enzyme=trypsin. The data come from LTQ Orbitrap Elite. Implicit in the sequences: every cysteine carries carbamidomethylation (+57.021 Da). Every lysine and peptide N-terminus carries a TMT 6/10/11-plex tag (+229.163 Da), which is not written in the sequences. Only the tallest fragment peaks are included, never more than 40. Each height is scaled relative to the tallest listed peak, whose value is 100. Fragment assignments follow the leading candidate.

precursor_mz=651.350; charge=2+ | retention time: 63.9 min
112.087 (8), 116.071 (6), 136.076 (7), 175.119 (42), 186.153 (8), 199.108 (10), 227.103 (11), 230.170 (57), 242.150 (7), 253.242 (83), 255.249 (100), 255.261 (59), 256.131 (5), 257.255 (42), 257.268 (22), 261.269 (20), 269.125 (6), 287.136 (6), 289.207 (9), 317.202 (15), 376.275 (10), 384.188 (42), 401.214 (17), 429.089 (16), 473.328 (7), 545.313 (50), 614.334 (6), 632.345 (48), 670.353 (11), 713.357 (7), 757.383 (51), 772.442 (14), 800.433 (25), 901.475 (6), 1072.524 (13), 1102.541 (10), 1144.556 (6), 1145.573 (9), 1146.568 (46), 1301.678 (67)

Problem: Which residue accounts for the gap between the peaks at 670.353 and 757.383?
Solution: A residue mass of 87.032, that of serine (S), matches the observed gap of 87.030.

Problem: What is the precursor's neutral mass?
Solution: 1300.685 Da, calculated as (m/z − 1.00728) × 2.

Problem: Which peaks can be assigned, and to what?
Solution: 175.12 (y1) | 401.21 (y3) | 670.35 (y6) | 757.38 (y7) | 317.20 (b1) | 545.31 (b3) | 632.35 (b4) | 800.43 (b6) | 901.48 (b7) | 287.14 (y2-NH3) | 384.19 (y3-NH3) | 614.33 (b4-H2O) | 289.21 (a1) | 772.44 (a6) | 256.13 (internal SPA) | 112.09 (immonium R-NH3) | 230.17 (intact tag)

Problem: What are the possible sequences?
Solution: SLDSPATPER (0.99)

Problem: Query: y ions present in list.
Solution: y1, y3, y6 and y7.

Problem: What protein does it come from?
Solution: Aldehyde oxidase 6 (A0A3Q2DJQ9), residues 1295 to 1304 (other genes whose proteins hold it: 2).

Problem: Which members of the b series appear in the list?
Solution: b1, b3, b4, b6 and b7.

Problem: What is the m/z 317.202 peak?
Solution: m/z 317.202: b1, the first residue (S), charge 1+.